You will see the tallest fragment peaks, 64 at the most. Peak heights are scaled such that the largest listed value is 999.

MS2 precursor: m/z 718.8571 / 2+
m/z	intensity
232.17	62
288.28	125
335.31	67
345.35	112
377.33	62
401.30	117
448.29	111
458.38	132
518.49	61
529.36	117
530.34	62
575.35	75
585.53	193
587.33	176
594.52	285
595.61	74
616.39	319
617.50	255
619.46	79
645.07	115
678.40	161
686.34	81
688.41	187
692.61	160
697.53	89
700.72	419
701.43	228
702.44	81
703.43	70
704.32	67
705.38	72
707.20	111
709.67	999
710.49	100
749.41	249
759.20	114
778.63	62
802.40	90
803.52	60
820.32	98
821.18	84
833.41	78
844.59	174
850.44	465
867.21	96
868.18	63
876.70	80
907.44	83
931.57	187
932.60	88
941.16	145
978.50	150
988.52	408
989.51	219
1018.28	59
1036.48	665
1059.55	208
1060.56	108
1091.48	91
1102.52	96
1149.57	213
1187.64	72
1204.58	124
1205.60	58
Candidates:
#1 GMVIWTADDLSTK [very strong]
Molecular formula: C63H101N15O21S | Precursor error: -1.4 ppm | Bond coverage: 7 of 12 | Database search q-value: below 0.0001
Matched peaks: 335.31 (y3) | 448.29 (y4) | 678.40 (y6) | 749.41 (y7) | 850.44 (y8) | 1036.48 (y9) | 1149.57 (y10) | 575.35 (y10²⁺) | 288.28 (b3) | 401.30 (b4) | 587.33 (b5) | 688.41 (b6) | 1102.52 (b10) | 833.41 (y8-NH3) | 709.67 (parent-H2O²⁺)

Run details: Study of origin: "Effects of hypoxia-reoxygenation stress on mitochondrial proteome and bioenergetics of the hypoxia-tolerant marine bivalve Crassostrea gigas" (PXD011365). Sample origin: Magallana gigas. Recorded for this sample: material: gill mitochondria; extract: phosphoprotein-enriched mitochondrial proteins. Protease for the digest: trypsin. Fragment masses are of low resolution, good to about 0.5 m/z.